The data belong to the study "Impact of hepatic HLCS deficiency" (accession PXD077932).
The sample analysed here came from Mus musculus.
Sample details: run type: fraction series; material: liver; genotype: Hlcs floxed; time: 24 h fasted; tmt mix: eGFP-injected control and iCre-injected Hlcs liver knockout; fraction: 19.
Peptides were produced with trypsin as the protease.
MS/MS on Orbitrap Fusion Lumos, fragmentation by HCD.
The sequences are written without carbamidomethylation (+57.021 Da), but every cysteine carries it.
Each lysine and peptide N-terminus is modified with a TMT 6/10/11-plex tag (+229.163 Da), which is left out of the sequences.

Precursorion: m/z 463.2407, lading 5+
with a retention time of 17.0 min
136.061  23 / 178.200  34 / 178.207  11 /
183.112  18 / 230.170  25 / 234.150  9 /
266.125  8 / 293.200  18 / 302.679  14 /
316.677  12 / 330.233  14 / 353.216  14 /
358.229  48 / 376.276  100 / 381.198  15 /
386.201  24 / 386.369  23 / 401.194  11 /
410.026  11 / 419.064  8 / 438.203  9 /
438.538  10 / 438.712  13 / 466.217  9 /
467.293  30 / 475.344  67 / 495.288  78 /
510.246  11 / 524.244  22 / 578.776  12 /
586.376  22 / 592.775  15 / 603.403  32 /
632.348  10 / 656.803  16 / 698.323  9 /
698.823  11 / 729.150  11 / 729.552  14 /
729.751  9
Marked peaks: {"y1 +K": 376.276, "y2 +V": 475.344, "y3 +Q": 603.403, "b1 +Q": 358.229, "b2 +H": 495.288, "b3 +H": 632.348, "b3++": 316.677, "b4++ +E": 381.198, "b5++ +D": 438.712, "b7++ +GN": 524.244, "b8++ +H": 592.775, "b9++ +Q": 656.803, "b9+++": 438.203, "y3-NH3": 586.376, "a1": 330.233, "a2": 467.293, "internal HQ": 266.125, "whole tag": 230.170, "b9+++ isotope": 438.538}
Shortlist:
1) QHHEDGNHQM(+15.99)LHQVK [0.99]
PTMs: oxidation on M10; Molecular formula: C92[13C]8H156N30[15N]2O29S; Monoisotopic mass: 2311.1646 Da; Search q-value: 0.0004; Taxon: Mus musculus